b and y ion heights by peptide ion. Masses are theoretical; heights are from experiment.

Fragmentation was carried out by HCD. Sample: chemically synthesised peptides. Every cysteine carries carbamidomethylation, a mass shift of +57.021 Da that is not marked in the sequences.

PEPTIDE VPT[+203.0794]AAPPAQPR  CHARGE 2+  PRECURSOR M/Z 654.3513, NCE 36
175.119	1 y1
197.128	7 b2
272.172	4 y2
284.664	1 y5^2
333.190	19 y6^2
568.320	8 y5
665.373	100 y6
736.410	21 y7
807.447	24 y8
1111.574	1 y9

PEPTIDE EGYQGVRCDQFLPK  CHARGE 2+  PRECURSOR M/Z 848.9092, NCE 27
147.113	6 y1
244.166	100 y2
357.250	8 y3
504.318	2 y4
533.225	1 b9^2
597.254	11 b10^2
632.377	6 y5
670.788	11 b11^2
674.346	1 y11^2
727.330	3 b12^2
755.877	1 y12^2
784.388	7 y13^2
790.384	2 b7
950.415	2 b8
1063.535	1 y8
1065.442	14 b9
1193.500	5 b10
1219.625	2 y10
1340.569	12 b11
1453.653	57 b12

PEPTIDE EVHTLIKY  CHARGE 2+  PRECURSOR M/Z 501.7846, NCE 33
182.081	100 y1
229.118	7 b2
310.176	65 y2
366.177	63 b3
387.729	42 y6^2
411.248	11 b7^2
423.260	8 y3
467.225	52 b4
536.344	9 y4
580.309	57 b5
637.392	22 y5
693.393	33 b6
774.451	21 y6

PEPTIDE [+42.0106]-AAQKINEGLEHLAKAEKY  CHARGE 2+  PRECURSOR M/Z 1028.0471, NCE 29
185.092	29 b2
310.176	35 y2
313.151	34 b3
439.219	14 y3
441.246	14 b4
510.256	38 y4
554.330	65 b5
617.315	8 b11^2
638.351	35 y5
668.373	19 b6
673.857	4 b12^2
709.388	39 y6
751.386	2 y13^2
773.423	15 b14^2
797.415	15 b7
807.928	5 y14^2
808.941	24 b15^2
822.472	18 y7
871.975	29 y15^2
873.463	60 b16^2
936.005	9 y16^2
937.510	100 b17^2
959.531	29 y8
967.521	4 b9
971.523	19 y17^2
1088.573	13 y9
1096.563	6 b10
1201.658	4 y10
1233.622	16 b11
1258.679	28 y11
1346.706	17 b12
1387.722	11 y12
1417.743	14 b13
1501.765	38 y13
1545.838	13 b14
1614.849	24 y14
1616.875	2 b15
1742.944	5 y15
1745.918	5 b16

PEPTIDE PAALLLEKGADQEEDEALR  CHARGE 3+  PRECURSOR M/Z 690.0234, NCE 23
169.097	44 b2
240.134	56 b3
353.218	44 b4
466.302	33 b5
540.308	22 b11^2
579.386	22 b6
603.310	11 y5
668.859	11 b13^2
680.821	22 y12^2
732.352	22 y6
745.342	33 y13^2
801.884	89 y14^2
858.426	100 y15^2
861.395	22 y7
914.968	44 y16^2
950.487	89 y17^2
986.005	33 y18^2
989.453	11 y8

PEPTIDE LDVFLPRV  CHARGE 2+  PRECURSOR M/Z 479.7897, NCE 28
118.086	2 y1
229.118	42 b2
328.187	14 b3
365.734	4 y6^2
371.240	36 y3
475.255	4 b4
484.324	48 y4
631.393	100 y5
730.461	56 y6
845.488	41 y7

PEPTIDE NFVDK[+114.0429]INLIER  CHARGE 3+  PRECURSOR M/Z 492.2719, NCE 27
175.119	13 y1
209.126	2 y3^2
262.119	35 b2
265.668	3 y4^2
304.162	36 y2
322.690	4 y5^2
361.187	14 b3
417.246	74 y3
476.214	2 b4
500.301	20 y7^2
530.330	47 y4
557.814	31 y8^2
607.349	59 y9^2
644.373	100 y5
680.883	8 y10^2
718.352	5 b5
757.457	39 y6
831.436	5 b6
945.479	3 b7
999.595	5 y7
1114.621	4 y8

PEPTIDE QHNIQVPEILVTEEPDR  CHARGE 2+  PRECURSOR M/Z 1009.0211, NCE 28
175.119	6 y1
266.125	15 b2
380.168	11 b3
387.199	7 y3
493.252	9 b4
516.241	9 y4
621.310	9 b5
720.379	33 b6
746.332	13 y6
845.400	7 y7
944.992	7 y16^2
958.484	7 y8
1297.663	100 y11
1396.732	20 y12
1524.790	17 y13
1637.875	6 y14
1751.917	7 y15

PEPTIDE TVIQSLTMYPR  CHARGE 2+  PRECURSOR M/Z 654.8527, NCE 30
175.119	4 y1
201.123	68 b2
272.172	18 y2
314.207	9 b3
435.235	14 y3
442.266	4 b4
498.253	4 y8^2
529.298	3 b5
554.795	6 y9^2
566.276	14 y4
667.323	42 y5
780.407	25 y6
867.439	100 y7
995.498	69 y8
1108.582	50 y9